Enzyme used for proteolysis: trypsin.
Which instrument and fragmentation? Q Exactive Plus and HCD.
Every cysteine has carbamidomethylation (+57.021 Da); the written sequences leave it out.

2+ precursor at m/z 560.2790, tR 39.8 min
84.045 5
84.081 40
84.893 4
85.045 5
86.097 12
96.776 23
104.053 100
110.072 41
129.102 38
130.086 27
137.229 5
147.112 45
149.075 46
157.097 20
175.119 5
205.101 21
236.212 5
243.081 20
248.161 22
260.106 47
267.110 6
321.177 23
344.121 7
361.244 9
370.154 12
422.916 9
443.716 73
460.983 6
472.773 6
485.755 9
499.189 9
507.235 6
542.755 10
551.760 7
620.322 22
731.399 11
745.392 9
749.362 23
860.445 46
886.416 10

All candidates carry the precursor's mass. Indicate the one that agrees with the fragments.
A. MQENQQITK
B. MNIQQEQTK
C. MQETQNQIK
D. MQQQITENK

MQENQQITK, labeled A. Matches (b and y ions) = 6 for A, 2 for B, 4 for C and 3 for D.

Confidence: 99%
Identified fragments: 84.05 = immonium E-18, 84.08 = immonium K-17, 86.10 = immonium L/I, 104.05 = immonium M, 129.10 = y1-18, 130.09 = y1-17, 147.11 = y1, 243.08 = b2-17, 248.16 = y2, 260.11 = b2, 361.24 = y3, 485.76 = y8-18^2, 551.76 = precursor-17^2, 731.40 = y6, 860.45 = y7
Apparently also in the isolation window: TMHEIADSSK/2 at m/z 559.76, with 321.18 = y3, 370.15 = b3, 620.32 = y6, 749.36 = y7